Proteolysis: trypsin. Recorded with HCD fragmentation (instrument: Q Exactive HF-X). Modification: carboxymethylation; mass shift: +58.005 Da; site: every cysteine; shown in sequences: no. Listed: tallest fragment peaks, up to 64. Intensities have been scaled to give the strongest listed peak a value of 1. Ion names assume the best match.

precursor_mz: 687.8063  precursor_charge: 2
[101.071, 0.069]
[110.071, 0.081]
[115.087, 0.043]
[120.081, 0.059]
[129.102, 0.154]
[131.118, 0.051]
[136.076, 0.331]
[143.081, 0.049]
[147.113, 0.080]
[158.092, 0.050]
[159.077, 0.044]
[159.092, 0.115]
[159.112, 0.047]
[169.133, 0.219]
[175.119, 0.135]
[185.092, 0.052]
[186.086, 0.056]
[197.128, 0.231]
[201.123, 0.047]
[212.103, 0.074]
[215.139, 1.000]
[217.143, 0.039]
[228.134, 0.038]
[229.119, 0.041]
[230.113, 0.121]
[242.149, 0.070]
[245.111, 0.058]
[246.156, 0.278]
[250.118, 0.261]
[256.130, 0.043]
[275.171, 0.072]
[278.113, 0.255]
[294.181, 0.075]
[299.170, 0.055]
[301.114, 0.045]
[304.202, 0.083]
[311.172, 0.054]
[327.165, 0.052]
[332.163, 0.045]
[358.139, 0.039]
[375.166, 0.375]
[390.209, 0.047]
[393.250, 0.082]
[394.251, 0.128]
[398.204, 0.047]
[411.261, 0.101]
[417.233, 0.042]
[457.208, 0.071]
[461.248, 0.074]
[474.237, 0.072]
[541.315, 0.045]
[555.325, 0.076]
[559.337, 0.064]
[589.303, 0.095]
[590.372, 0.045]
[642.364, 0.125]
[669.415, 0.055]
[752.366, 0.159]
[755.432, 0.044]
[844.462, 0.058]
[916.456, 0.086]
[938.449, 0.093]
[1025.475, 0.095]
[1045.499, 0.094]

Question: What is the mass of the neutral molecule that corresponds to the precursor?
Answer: 1373.598 Da, which is the difference m/z − 1.00728 multiplied by 2.

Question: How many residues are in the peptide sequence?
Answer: Residues: 12.

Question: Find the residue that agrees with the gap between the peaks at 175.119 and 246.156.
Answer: The spacing comes out at 71.037. That corresponds to alanine (A), residue mass 71.037.

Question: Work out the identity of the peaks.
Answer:
immonium Y: 136.08
y2: 246.16
y7: 752.37
y1: 175.12
immonium W: 159.09
y6: 589.30
y9: 1025.48
y8: 938.45
y5: 461.25
immonium Q: 101.07
y1-NH3: 158.09
y4: 390.21
a2: 159.08

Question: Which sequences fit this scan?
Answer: {"ADYSWYQAGSAR": 0.99}

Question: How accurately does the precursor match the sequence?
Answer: Theoretical m/z 687.8073; mass error -1.4 ppm.

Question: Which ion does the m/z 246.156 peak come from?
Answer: The identity of the m/z 246.156 peak is y2: the last 2 residues (AR), charge 1+.

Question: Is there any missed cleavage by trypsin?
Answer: Zero.

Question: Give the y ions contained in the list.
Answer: y1, y2, y4, y5, y6, y7, y8 and y9.